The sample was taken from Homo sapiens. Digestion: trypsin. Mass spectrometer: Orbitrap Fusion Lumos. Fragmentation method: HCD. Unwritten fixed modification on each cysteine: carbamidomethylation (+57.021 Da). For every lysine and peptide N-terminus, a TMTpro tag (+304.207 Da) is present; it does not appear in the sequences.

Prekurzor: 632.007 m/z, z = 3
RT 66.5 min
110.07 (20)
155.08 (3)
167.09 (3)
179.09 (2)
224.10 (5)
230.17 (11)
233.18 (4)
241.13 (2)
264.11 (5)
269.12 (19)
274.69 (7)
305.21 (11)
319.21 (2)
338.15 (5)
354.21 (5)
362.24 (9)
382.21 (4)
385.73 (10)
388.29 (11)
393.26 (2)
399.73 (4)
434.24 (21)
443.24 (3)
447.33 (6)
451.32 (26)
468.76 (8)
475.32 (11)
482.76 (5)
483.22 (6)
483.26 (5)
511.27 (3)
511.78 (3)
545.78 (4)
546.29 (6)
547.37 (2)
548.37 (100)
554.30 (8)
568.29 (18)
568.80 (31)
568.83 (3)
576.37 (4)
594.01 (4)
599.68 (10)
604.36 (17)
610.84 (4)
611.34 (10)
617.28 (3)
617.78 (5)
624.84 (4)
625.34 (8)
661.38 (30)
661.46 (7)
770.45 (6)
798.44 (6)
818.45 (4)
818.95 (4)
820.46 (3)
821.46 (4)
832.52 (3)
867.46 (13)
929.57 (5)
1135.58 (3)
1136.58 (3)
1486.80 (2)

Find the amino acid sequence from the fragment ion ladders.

The precursor at m/z 632.007, charge 3+, has a neutral mass of 1892.999 Da.

y series, read from the C-terminus, beginning at water plus a proton (19.018):
y1 451.32: +432.30 = K(+304.21)
y2 548.37: +97.05 = P
y3 661.46: +113.09 = L/I
y5 832.52: +171.06 = a gap that fits G + N (order open)
y6 929.57: +97.05 = P
Final y -> MH+: 964.44 = a gap, not read here

Here is the b series, read from the N-terminus and starting from a proton (1.007):
b1 362.24: +361.23 = G with the terminal +304.21
b2 475.32: +113.08 = L/I
b3 604.36: +129.04 = E
b4 661.38: +57.02 = G
b5 798.44: +137.06 = H

The complement of y 929.57 lies 167.00 from b 798.44: S(+79.97)

Partial sequence: GLEGHS[Phospho]P[171.06 Da]LPK. Mass does not tell L from I, so L stands for either.

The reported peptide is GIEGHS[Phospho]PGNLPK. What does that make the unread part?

GN weighs 171.064, for the gap of 171.06.
The peptide's calculated mass is 1893.001 Da.

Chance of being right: 99%
Peaks accounted for: imm(H) = 110.07, PG internal = 155.08, PGN internal = 269.12, y2++ = 274.69, cleaved tag = 305.21, b1+ = 362.24, PGNL internal = 382.21, b5++ = 399.73, b6-H3PO4++ = 434.24, a2+ = 447.33, y1+ = 451.32, b2+ = 475.32, b7-H3PO4++ = 482.76, b6++ = 483.22, b7-H3PO4++ iso1 = 483.26, b8-H3PO4++ = 511.27, b8-H3PO4++ iso1 = 511.78, y2+ = 548.37, b9-H3PO4++ = 568.29, a3+ = 576.37, b3+ = 604.36, b9++ = 617.28, b10-H3PO4++ = 624.84, b4+ = 661.38, y3+ = 661.46, a5+ = 770.45, b5+ = 798.44, y5+ = 832.52, b6-H3PO4+ = 867.46, y6+ = 929.57, b9-H3PO4+ = 1135.58, b9-H3PO4+ iso1 = 1136.58